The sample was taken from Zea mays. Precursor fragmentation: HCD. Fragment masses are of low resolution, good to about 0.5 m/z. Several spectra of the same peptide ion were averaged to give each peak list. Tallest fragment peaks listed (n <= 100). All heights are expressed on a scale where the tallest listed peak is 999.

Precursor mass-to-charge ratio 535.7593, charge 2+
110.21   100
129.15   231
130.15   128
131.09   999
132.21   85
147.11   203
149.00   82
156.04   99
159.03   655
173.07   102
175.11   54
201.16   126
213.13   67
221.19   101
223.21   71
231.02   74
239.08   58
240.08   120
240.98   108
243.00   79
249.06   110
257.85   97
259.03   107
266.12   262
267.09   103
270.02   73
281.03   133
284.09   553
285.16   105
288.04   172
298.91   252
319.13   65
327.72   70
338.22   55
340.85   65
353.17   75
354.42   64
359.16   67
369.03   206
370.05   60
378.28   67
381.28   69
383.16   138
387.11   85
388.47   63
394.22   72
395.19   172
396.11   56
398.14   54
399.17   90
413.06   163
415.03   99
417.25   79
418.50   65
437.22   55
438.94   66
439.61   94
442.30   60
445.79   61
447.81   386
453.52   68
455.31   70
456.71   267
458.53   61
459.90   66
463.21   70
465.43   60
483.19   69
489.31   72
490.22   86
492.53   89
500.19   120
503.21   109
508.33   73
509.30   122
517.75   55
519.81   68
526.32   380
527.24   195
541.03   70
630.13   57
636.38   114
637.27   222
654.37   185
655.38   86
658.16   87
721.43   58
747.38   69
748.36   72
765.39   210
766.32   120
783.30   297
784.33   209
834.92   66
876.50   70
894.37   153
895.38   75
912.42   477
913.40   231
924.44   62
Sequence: SAEEQLEHK [almost certain]
Modifications: none
Calculated mass: 1069.5040 Da
Intensity explained: 51%
Marked peaks:
129.15,y1-18
131.09,a2
147.11,y1
159.03,b2
266.12,y2-18
270.02,b3-18
284.09,y2
288.04,b3
395.19,y3-18
399.17,b4-18
413.06,y3
417.25,b4
447.81,y7-18^2+
456.71,y7^2+
508.33,y4-18
526.32,y4
637.27,y5-17
654.37,y5
655.38,y5 M+1
658.16,b6
765.39,y6-18
783.30,y6
894.37,y7-18
912.42,y7
913.40,y7 M+1
924.44,b8